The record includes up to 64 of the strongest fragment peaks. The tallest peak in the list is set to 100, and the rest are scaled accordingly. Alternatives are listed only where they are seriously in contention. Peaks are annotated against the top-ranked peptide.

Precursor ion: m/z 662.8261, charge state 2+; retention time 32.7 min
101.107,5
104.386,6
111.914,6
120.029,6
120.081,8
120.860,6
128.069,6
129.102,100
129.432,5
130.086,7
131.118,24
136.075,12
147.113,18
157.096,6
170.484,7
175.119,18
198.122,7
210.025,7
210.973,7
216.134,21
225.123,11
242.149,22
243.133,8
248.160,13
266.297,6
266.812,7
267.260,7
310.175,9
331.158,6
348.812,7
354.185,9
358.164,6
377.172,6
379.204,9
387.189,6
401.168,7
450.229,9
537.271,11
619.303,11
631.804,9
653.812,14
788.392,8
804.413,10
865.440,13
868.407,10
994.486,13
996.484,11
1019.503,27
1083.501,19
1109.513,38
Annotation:
* 147.113 = y1
* 248.160 = y2
* 379.204 = y3
* 450.229 = y4
* 537.271 = y5
* 865.440 = y9
* 994.486 = y10
* 1109.513 = y11
* 619.303 = y12²⁺
* 216.134 = b2
* 331.158 = b3
* 788.392 = b8
* 129.102 = y1-H2O
* 130.086 = y1-NH3
* 198.122 = b2-H2O
* 653.812 = p-H2O²⁺
* 101.107 = imm K
Shortlist:
1. SKDEGSALSAMTK (secure, 99%)
Error: +2.7 ppm
Share of listed intensity explained: 49%
Taxon: Marchantia polymorpha
Measured neutral mass: 1323.638 Da
Stretches of unproven order: G5-L8

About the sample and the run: The sample comes from Marchantia polymorpha. Proteins were digested with trypsin. Fragmentation by HCD; spectra measured on Q Exactive Plus.